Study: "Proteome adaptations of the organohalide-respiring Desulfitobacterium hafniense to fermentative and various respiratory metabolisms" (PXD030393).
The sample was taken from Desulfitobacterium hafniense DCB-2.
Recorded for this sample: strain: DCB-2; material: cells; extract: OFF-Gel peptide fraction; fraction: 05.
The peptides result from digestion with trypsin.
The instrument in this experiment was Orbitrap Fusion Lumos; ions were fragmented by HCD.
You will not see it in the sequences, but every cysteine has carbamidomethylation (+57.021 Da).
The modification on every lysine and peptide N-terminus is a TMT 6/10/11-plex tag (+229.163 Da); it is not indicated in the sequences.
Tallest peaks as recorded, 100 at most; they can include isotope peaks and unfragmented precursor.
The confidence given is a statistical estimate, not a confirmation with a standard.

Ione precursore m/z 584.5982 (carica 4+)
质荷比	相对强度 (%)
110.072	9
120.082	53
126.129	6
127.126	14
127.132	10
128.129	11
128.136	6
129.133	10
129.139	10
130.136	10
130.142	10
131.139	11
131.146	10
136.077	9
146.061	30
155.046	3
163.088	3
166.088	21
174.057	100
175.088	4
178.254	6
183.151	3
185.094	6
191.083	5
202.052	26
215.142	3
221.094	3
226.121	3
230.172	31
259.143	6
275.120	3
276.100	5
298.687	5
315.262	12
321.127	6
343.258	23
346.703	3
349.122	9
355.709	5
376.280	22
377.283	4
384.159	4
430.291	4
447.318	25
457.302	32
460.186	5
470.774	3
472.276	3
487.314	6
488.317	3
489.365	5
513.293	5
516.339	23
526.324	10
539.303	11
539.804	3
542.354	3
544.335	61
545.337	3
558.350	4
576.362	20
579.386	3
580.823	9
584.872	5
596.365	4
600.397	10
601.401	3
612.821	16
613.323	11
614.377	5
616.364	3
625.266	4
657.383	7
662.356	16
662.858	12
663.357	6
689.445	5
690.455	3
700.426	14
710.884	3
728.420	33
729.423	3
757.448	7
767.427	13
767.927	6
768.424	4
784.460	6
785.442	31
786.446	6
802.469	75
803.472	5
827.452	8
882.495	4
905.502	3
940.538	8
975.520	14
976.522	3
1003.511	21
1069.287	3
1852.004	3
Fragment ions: 376.280: y1+, 447.318: y2+, 576.362: y3+, 689.445: y4+, 513.293: b3+, 827.452: b6+, 940.538: b7+, 539.303: b8++, 612.821: b9++, 662.356: b10++, 710.884: b11++, 767.427: b12++, 430.291: y2-NH3+, 558.350: y3-H2O+, 110.072: imm H, 230.172: intact tag, 126.129: reporter ion, 127.126: reporter ion, 127.132: reporter ion, 128.129: reporter ion, 128.136: reporter ion, 129.133: reporter ion, 129.139: reporter ion, 130.136: reporter ion, 130.142: reporter ion, 131.139: reporter ion, 131.146: reporter ion, 377.283: y1+ 13C, 539.804: b8++ 13C, 613.323: b9++ 13C, 662.858: b10++ 13C, 663.357: b10++ 13C2, 690.455: y4+ 13C, 767.927: b12++ 13C, 768.424: b12++ 13C2
Best match: DPAVTNLHM(ox)VPLLLEAK
Certainty: 0.99
Calculated monoisotopic mass: 2334.3387 Da
Precursor error: +10.7 ppm
Bond coverage: 12 of 16
From protein: Trimethylamine-N-oxide reductase (Cytochrome c) (Dhaf_4918, B8G0H6)
Taxon: Desulfitobacterium hafniense
Measured neutral mass: 2334.364 Da
Order not shown by the fragments: D1-A3, V4-N6